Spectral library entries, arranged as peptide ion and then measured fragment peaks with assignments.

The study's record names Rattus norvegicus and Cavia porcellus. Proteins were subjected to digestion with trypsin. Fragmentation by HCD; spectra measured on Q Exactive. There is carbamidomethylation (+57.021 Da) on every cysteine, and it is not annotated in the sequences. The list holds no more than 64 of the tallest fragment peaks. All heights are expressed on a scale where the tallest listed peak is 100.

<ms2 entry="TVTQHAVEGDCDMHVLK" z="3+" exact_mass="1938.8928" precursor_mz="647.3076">
<mz>1373.618 1302.581 1244.470 1203.527 1114.432 1074.471 1043.396 1015.367 944.322 916.326 902.432 884.312 845.258 838.365 827.247 818.437 815.286 787.286 756.334 742.394 737.400 716.214 688.220 687.343 666.326 643.232 638.329 627.367 620.317 609.264 576.716 567.292 549.283 544.164 539.299 537.280 509.289 496.326 483.202 438.210 437.216 410.215 384.135 367.173 365.157 359.266 349.162 332.209 320.136 308.172 290.163 269.107 260.198 249.099 237.136 230.115 209.140 209.104 201.124 181.110 175.120 173.129 147.113 136.076</mz>
<intensity>4 7 4 7 5 7 4 13 10 5 7 5 5 5 5 4 7 4 4 7 5 8 5 4 4 5 11 11 5 4 6 6 4 6 4 11 4 10 6 19 4 4 8 20 8 7 7 5 4 6 8 8 10 7 9 7 7 18 21 6 9 100 16 12</intensity>
<label>"y12" "y11" "" "y10" "" "y9" "" "" "" "" "y7" "" "" "" "" "" "" "" "" "y6" "b7" "" "" "" "" "" "b6" "y5" "b6-H2O" "" "" "b5" "b5-H2O" "internal CDMH" "a5" "" "" "y4" "internal DMHV" "internal TQHA" "internal HAVE" "" "internal DMH" "internal TQH" "" "y3" "internal TQH-H2O" "" "" "internal HAV" "" "internal MH" "y2" "" "internal HV" "internal TQ" "internal HV-CO" "internal HA" "b2" "internal HA-CO" "" "a2" "y1" ""</label>
</ms2>
Match probability: 0.99

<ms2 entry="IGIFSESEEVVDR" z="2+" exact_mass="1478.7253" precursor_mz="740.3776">
<mz>1196.544 1049.479 962.440 833.407 746.367 742.409 617.325 404.216 288.203 284.198 258.146 243.136 240.135 240.099 235.109 233.166 229.119 228.135 227.103 226.120 218.151 217.082 215.140 213.088 204.135 201.124 200.140 199.181 199.108 197.129 187.145 187.108 187.072 186.125 185.166 185.129 185.092 183.151 183.114 181.098 181.061 175.120 173.130 171.113 171.077 169.134 169.098 159.113 159.092 159.077 158.093 157.134 155.082 147.114 143.119 141.103 136.076 130.087 129.103 129.067 120.081 115.087 110.072 102.056</mz>
<intensity>17 31 9 24 9 12 9 11 11 12 9 9 11 11 12 14 9 8 14 12 10 8 17 10 9 15 17 10 9 18 9 12 11 9 12 10 11 10 10 8 9 68 15 24 10 11 15 15 10 12 12 13 13 40 23 10 57 34 75 19 100 8 59 24</intensity>
<label>"y10" "y9" "y8" "y7" "y6" "" "y5" "" "" "b3" "" "" "" "" "" "" "" "" "" "" "" "" "" "" "" "" "" "" "" "" "" "" "" "" "" "" "" "" "" "" "" "y1" "" "b2" "" "" "" "" "" "" "y1-NH3" "" "" "" "a2" "" "" "" "" "" "imm F" "" "" "imm E"</label>
</ms2>
Match probability: 0.99